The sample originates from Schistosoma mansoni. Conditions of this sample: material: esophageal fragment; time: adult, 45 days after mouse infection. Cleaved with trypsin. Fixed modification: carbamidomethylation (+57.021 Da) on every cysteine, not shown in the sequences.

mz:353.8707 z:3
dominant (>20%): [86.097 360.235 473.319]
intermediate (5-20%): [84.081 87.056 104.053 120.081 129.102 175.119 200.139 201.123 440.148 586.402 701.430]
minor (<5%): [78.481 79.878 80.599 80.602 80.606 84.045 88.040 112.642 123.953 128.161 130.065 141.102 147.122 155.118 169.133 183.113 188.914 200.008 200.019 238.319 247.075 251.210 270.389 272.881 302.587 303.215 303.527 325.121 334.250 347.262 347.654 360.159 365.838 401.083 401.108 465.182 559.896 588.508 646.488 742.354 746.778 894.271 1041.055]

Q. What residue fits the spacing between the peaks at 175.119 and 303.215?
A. The two peaks differ by 128.096; this matches lysine (K), residue mass 128.095.

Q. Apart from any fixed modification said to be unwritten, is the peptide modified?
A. No, there is none to report.

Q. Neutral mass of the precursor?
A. By the relation M = (m/z − 1.00728) × 3, M is 1058.590 Da.

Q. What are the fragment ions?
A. 175.119 is y1 +R; 303.215 is y2 +K; 360.235 is y3 +G; 473.319 is y4 +L; 586.402 is y5 +I; 701.430 is y6 +D; 87.056 is a1; 200.139 is a2; 247.075 is internal MD; 360.159 is internal LMD; 84.081 is imm K-NH3; 86.097 is imm L/I; 88.040 is imm D; 104.053 is imm M

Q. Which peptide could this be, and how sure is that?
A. NLMDILGKR 99%

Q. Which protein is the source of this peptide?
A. Choline transporter-like protein (A0A5K4F551), residues 704 to 712.

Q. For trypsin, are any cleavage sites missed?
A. 1, C-terminal to K8.

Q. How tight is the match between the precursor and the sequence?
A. Expected m/z 353.8708; deviation -0.4 ppm.

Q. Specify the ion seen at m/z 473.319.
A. m/z 473.319 is labelled y4, which refers to the last 4 residues (LGKR), charge 1+.